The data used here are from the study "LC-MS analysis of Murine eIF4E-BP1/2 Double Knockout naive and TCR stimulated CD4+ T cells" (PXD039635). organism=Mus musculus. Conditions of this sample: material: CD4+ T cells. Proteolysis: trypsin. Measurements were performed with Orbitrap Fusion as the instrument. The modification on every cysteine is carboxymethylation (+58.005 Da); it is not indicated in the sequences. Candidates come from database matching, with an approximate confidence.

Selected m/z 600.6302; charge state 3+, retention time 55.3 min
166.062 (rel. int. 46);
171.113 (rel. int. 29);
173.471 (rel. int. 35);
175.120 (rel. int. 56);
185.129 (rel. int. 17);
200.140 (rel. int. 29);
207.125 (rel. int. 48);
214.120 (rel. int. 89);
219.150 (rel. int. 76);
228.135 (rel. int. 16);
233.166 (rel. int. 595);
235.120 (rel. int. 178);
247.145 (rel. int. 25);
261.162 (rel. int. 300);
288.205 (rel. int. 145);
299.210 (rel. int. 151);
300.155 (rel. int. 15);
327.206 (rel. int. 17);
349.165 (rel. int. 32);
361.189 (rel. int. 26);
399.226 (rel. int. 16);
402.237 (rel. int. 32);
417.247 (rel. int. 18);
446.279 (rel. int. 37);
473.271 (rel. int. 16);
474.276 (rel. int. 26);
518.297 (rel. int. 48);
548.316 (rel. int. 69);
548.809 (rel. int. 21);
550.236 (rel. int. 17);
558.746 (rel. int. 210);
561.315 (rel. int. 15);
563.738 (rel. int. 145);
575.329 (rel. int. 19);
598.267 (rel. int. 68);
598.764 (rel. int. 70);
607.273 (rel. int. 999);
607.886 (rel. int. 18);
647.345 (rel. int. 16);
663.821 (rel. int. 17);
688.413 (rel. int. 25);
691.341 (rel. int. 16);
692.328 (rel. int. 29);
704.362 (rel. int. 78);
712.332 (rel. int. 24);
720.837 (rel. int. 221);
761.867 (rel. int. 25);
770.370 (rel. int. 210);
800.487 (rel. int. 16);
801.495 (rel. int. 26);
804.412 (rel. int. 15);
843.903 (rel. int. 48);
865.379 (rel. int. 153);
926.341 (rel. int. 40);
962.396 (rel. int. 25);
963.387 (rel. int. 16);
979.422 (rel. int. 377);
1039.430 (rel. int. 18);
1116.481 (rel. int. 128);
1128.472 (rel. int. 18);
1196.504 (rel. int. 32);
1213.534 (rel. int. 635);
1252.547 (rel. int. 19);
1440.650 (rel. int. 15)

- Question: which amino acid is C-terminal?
  Arginine, written R.

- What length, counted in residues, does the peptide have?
  A total of 16 residues.

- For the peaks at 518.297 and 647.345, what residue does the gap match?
  Subtraction gives 129.048, which matches the residue mass of glutamate (E) (129.043).

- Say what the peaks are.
  607.273 = y10++, 1213.534 = y10+, 233.166 = a2+, 979.422 = y8+, 261.162 = b2+, 720.837 = y13++, 770.370 = y14++, 558.746 = y9++, 235.120 = int(PH), 865.379 = y7+, 288.205 = y2+, 1116.481 = y9+, 214.120 = int(VGG), 704.362 = y6+, 219.150 = int(FV-CO), 598.764 = y10-H2O++ isotope, 598.267 = y10-H2O++, 175.120 = y1+, 843.903 = y15++, 207.125 = int(PH-CO), 518.297 = y4+, 446.279 = a5+, 402.237 = b8-H2O++, 349.165 = int(PHN), 1196.504 = y10-NH3+, 692.328 = b13++, 171.113 = int(GI), 361.189 = int(FVGG), 474.276 = b5+, 247.145 = int(FV), 962.396 = y8-NH3+, 550.236 = y9-NH3++, 327.206 = int(VGGI), 228.135 = int(GGI), 647.345 = y5+

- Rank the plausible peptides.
  IFVGGIPHNCGETELR
Certainty: confident
Alternatives: none found